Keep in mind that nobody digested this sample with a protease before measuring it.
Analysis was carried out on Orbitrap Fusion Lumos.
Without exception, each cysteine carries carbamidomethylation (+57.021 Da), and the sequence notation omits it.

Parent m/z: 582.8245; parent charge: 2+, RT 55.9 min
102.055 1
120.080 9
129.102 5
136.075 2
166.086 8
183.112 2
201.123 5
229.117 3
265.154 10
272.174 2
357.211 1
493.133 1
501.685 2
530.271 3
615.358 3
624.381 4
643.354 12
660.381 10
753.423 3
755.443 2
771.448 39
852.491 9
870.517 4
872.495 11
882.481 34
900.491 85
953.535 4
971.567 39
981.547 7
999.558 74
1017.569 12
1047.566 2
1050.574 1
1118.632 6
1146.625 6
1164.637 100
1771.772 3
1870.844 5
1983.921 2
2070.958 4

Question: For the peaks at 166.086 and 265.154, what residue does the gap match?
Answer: Here the gap is 99.068, a match for valine (V) with its residue mass of 99.068.

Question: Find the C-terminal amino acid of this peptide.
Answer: F = phenylalanine.

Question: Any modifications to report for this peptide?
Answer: Nope.

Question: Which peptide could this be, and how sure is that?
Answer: FPRELKEVF
Conf.: confident, 99%
Not ruled out: none found

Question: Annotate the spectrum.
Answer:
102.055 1 immonium E
120.080 9 immonium F
129.102 5 ?
136.075 2 ?
166.086 8 y(1)
183.112 2 ?
201.123 5 internal-EV-CO
229.117 3 internal-EV
265.154 10 y(2)
272.174 2 ?
357.211 1 internal-KEV
493.133 1 ?
501.685 2 ?
530.271 3 b(4)
615.358 3 a(5)
624.381 4 internal-PRELK
643.354 12 b(5)
660.381 10 ?
753.423 3 internal-PRELKE
755.443 2 ?
771.448 39 b(6)
852.491 9 ?
870.517 4 ?
872.495 11 a(7)
882.481 34 b(7)-H2O
900.491 85 b(7)
953.535 4 ?
971.567 39 a(8)
981.547 7 b(8)-H2O
999.558 74 b(8)
1017.569 12 y(8)
1047.566 2 ?
1050.574 1 ?
1118.632 6 ?
1146.625 6 ?
1164.637 100 precursor
1771.772 3 ?
1870.844 5 ?
1983.921 2 ?
2070.958 4 ?

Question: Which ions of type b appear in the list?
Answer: b4, b5, b6, b7 and b8.

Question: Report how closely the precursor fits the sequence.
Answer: Since the calculated m/z is 582.8242, the error works out to +0.5 ppm.

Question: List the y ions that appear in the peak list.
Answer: y1, y2 and y8.

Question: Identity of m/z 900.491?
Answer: Ion: b(7). m/z: 900.491. Corresponds to the first 7 residues (FPRELKE), charge 1+.